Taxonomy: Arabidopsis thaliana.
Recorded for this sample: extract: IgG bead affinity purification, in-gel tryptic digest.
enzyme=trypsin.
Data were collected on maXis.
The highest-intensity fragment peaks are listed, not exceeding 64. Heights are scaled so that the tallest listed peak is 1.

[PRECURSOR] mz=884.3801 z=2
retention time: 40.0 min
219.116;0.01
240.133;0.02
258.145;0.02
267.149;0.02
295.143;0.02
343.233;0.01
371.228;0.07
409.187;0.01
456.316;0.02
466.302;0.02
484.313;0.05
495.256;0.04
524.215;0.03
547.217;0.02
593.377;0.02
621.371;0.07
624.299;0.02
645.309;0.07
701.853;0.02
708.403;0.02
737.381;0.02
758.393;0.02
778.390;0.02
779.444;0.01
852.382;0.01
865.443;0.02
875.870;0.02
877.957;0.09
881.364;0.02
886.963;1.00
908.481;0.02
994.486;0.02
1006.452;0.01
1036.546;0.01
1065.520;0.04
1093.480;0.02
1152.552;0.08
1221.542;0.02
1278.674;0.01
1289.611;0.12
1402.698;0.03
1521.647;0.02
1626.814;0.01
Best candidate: M[Oxidation]VGNEGASYADYAFEK
Probability correct: 90%
PTMs: oxidation on M1; Molecular formula: C77H110N18O28S; Monoisotopic mass: 1766.7458 Da; Error: -0.1 ppm; Share of listed intensity explained: 8%; Cleavages seen: 4 of 15; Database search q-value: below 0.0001; Neutral mass: 1766.746 Da; Order not shown by the fragments: M1-V2, G3-E5, G6-A7, Y9-K16
Fragment annotation: 1006.452 (y8) | 1093.480 (y9) | 1221.542 (y11) | 1521.647 (y14) | 547.217 (b5) | 258.145 (y2-H2O) | 240.133 (b3-CH4SO) | 219.116 (a2) | 852.382 (precursor-CH4SO²⁺) | 875.870 (precursor-NH3²⁺)